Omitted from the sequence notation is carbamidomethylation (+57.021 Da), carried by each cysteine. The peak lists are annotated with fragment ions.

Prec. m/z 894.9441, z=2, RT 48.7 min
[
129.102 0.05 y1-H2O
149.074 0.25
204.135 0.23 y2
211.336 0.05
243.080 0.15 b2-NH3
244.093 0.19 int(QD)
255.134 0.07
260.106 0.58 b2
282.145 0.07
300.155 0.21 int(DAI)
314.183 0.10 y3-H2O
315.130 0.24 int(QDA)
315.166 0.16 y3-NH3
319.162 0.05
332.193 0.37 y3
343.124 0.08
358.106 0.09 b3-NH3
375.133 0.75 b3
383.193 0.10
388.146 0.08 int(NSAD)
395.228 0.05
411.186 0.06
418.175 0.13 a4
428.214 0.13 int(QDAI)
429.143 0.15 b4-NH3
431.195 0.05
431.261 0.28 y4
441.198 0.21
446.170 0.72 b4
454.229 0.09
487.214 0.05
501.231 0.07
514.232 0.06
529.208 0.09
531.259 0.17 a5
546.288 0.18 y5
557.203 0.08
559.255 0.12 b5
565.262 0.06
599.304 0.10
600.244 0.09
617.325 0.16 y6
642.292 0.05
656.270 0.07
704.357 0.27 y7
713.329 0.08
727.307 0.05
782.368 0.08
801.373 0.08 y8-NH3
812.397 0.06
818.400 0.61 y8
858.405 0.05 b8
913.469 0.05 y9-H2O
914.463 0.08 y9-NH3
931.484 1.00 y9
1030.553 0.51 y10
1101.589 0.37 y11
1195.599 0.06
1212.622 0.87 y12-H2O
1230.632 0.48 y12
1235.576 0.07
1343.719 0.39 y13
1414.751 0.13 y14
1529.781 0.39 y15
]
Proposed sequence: MQDAIT(+27.99)AVINSADVQGK (90%)
PTMs: formylation on T6 | Chemical formula: C74H125N21O28S | Monoisotopic mass: 1787.8724 Da | Precursor error: +0.7 ppm | Explained intensity: 82% | Cleavages seen: 14 of 16 | Protein's organism: Synechocystis sp. | Neutral mass: 1787.874 Da | Stretches of unproven order: M1-Q2, G16-K17

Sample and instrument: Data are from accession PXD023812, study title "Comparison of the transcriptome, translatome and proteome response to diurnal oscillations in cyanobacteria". The sample analysed here came from Synechocystis sp. PCC 6803 substr. GT-I. Bead-beating lysis in 8 M urea/TEAB, DTT/CAA reduction-alkylation, Lys-C then trypsin digestion, C18 Sep-Pak cleanup; nanoLC on 50 cm C18 column, 90 min gradient, Q Exactive HF data-dependent Top 8 acquisition. Experimental condition: strain: PCC 6803 substrain GT-I; material: cells; medium: BG-11; setting: turbidostat photobioreactor, artificial day-night light regime, 7% CO2. Proteins were cut into peptides with trypsin. Data were collected with HCD fragmentation on Q Exactive HF.